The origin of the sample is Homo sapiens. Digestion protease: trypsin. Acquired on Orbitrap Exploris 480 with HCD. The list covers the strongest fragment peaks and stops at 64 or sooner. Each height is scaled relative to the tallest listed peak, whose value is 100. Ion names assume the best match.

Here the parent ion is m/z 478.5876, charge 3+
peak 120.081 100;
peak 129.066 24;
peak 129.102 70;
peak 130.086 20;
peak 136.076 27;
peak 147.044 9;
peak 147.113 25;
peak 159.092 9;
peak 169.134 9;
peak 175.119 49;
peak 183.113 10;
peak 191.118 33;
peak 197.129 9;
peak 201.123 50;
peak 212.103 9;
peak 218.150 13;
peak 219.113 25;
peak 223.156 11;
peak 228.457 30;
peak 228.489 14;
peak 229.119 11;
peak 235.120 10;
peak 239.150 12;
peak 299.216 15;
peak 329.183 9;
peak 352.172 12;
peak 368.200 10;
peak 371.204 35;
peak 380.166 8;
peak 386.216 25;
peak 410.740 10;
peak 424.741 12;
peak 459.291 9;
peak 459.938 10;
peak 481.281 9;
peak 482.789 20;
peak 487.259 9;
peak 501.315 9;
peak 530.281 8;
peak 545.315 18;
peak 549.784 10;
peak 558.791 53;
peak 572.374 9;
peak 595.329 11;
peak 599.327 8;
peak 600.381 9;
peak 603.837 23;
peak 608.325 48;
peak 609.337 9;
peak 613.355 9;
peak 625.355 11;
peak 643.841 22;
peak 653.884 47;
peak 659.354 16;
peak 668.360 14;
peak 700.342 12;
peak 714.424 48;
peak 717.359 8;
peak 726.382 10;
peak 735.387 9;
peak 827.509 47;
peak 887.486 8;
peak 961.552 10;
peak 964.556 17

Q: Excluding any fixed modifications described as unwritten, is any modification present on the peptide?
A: No reportable modification.

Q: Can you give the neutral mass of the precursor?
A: That works out to 1432.741 Da: (m/z − 1.00728) × 3.

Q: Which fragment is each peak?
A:
- imm. F, 120.08
- y1, 175.12
- a2, 191.12
- b2, 219.11
- internal AVGT, 329.18
- y10 2+, 530.28
- y11-H2O 2+, 549.78
- y11 2+, 558.79
- y12 2+, 608.33
- y13 2+, 643.84
- y6-NH3, 700.34
- y6, 717.36

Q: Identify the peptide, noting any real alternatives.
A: FAVGTAGLGAEERR (99%)

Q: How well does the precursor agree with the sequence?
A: The mass error is -0.9 ppm, as the calculated m/z is 478.5880.

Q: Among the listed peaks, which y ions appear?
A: y1, y6, y10, y11, y12 and y13.

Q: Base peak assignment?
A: The peak at m/z 120.081 is imm. F: the immonium ion of phenylalanine.